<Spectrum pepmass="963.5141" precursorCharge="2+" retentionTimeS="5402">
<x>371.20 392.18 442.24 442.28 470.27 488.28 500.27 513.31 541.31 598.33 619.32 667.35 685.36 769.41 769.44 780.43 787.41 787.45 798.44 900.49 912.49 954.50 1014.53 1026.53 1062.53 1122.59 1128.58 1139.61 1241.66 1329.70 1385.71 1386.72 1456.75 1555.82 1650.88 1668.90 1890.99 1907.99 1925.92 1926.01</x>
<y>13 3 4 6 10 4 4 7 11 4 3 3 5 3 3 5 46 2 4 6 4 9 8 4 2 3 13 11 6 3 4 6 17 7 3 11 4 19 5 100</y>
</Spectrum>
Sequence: WALVAGSLNNLPAMEALR
Certainty: firm
Modified residues: none | Formula: C86H140N24O24S | Theoretical neutral mass: 1925.0193 Da | Mass error: -2.9 ppm | Intensity explained: 86% | Protein match: Apolipoprotein M (A0A8D0AUR3)
Interpreted peaks:
371.20	b(3)
442.28	a(4)
470.27	b(4)
488.28	y(4)
513.31	a(5)
541.31	b(5)
598.33	b(6)
619.32	y(5)
667.35	b(7)-H2O
685.36	b(7)
780.43	b(8)-H2O
787.41	y(7)
798.44	b(8)
900.49	y(8)
912.49	b(9)
954.50	parent-H2O++
1014.53	y(9)
1026.53	b(10)
1122.59	b(11)-NH3
1128.58	y(10)
1139.61	b(11)
1241.66	y(11)
1385.71	y(13)
1386.72	y(13) 13C
1456.75	y(14)
1555.82	y(15)
1650.88	y(16)-H2O
1668.90	y(16)
1926.01	parent

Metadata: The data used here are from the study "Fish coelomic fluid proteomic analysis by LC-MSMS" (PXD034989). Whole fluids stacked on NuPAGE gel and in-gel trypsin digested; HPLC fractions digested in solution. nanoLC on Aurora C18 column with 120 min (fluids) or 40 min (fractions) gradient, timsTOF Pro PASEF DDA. Proteins were proteolysed with trypsin. MS used: timsTOF Pro.